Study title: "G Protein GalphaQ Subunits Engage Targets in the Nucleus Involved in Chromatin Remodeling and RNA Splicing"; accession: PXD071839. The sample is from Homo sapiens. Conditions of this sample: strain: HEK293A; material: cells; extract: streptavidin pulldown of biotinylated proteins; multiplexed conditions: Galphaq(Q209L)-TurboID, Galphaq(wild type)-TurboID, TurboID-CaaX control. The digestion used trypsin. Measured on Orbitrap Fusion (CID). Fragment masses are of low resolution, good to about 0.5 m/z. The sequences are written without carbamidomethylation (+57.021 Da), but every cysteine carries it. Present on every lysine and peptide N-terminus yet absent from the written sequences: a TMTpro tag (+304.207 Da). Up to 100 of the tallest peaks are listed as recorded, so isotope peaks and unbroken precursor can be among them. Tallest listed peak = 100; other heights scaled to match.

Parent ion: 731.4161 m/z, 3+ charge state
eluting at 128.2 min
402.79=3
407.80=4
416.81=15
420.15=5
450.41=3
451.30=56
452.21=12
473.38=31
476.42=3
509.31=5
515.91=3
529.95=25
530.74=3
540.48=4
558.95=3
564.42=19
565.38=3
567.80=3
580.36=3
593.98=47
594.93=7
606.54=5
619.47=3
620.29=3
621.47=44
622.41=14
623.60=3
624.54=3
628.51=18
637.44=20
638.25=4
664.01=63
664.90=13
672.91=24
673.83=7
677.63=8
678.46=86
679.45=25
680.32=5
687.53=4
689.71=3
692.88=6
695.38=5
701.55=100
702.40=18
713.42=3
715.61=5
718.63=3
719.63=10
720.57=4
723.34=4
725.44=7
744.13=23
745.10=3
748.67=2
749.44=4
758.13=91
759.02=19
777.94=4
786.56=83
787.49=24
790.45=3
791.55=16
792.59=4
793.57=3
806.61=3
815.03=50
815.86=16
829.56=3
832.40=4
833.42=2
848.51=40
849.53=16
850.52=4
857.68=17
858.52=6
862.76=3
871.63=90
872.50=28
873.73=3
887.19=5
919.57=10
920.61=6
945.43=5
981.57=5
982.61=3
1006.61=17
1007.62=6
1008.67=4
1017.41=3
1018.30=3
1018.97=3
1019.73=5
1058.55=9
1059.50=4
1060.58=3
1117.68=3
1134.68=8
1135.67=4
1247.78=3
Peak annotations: 451.30 [y1], 564.42 [y2], 621.47 [y3], 678.46 [y4], 791.55 [y5], 848.51 [y6], 919.57 [y7], 1006.61 [y8], 1134.68 [y9], 567.80 [y9^2], 1247.78 [y10], 624.54 [y10^2], 420.15 [b1], 695.38 [b4], 832.40 [b5], 416.81 [b5^2], 945.43 [b6], 473.38 [b6^2], 1058.55 [b7], 529.95 [b7^2], 593.98 [b8^2], 637.44 [b9^2], 672.91 [b10^2], 701.55 [b11^2], 758.13 [b12^2], 786.56 [b13^2], 815.03 [b14^2], 871.63 [b15^2], 628.51 [b9-H2O^2], 664.01 [b10-H2O^2], 452.21 [y1 isotope], 565.38 [y2 isotope], 622.41 [y3 isotope], 679.45 [y4 isotope], 792.59 [y5 isotope], 833.42 [b5 isotope], 849.53 [y6 isotope], 920.61 [y7 isotope], 1007.62 [y8 isotope], 1059.50 [b7 isotope], 1135.67 [y9 isotope]
Candidate sequences:
#1 DGMSHLIQSAGLGGLK, probability 99%
Modifications: only the fixed ones
Molecular formula: C83[13C]14H164N22[15N]4O28S
Theoretical neutral mass: 2191.2280 Da
Error: -0.7 ppm
Intensity explained: 75%
Bond coverage: 13 of 15
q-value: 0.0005
Source protein: Solute carrier family 12 member 7 (SLC12A7, Q9Y666)
Species: Homo sapiens
Order taken from the database: G2-S4